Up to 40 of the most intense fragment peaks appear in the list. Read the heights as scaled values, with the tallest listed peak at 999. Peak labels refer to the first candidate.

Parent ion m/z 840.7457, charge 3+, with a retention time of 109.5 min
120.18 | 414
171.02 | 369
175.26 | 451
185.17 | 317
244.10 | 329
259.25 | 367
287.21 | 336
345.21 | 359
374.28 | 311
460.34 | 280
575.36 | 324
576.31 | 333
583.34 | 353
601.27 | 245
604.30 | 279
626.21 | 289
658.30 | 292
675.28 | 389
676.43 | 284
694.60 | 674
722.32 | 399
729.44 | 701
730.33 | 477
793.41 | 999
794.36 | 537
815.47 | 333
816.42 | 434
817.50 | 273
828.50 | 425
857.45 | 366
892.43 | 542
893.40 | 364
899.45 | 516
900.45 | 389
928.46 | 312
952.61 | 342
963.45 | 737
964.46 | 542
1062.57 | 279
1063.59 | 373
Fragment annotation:
793.41	y7+
963.45	y9+
694.60	b14++
964.46	y9+ isotope
892.43	y8+
794.36	y7+ isotope
175.26	y1+
722.32	y6+
893.40	y8+ isotope
345.21	y3+
287.21	b4+
815.47	b9+
575.36	y5+
460.34	y4+
1062.57	y10+
601.27	b7+
What it could be:
- ASGANSILTELSNEAVAVAM(+15.99)DDAVR (secure)
PTMs: oxidation on M20
Formula: C103H174N30O41S
Monoisotopic mass: 2519.2173 Da
Error: -0.8 ppm
Order not fixed by the main ion series: A1-A4, N5-I7, L8-T9, E10-E14, A23-V24

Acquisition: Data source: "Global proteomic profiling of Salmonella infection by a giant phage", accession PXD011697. Sample conditions: organism: Salmonella enterica serovar Typhimurium; material: cells; medium: M9CA medium with glucose. The peptides result from digestion with trypsin. MS/MS acquired on Orbitrap Fusion Lumos. The fragment scans are low resolution (about ±0.5 m/z).